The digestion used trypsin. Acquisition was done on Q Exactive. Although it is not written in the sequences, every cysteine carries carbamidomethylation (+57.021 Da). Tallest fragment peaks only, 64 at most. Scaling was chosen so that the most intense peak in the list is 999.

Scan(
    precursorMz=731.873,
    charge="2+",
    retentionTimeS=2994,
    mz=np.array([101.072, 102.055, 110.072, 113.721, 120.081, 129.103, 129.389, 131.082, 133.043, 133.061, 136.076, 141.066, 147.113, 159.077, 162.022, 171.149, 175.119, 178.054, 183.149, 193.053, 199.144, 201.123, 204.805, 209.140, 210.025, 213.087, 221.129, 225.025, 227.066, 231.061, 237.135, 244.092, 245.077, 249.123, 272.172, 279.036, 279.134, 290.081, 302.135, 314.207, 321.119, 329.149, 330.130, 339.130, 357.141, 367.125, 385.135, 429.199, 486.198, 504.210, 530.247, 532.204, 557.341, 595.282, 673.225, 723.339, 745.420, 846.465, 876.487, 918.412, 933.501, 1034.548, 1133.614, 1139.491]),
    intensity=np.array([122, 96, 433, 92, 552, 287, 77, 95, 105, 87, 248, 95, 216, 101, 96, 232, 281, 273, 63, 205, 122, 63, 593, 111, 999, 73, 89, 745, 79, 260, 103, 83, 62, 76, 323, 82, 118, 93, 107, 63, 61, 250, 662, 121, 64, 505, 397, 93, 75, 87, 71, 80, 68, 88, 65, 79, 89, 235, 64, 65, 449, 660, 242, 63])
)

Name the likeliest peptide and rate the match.
1) DDVVTSTSTATIPR: very strong, 99%

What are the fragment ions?
175.119: y1
272.172: y2
557.341: y5
745.420: y7
846.465: y8
933.501: y9
1034.548: y10
1133.614: y11
231.061: b2
330.130: b3
429.199: b4
530.247: b5
302.135: a3

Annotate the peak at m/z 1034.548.
Ion: y10. m/z: 1034.548. Corresponds to the last 10 residues (TSTSTATIPR), charge 1+.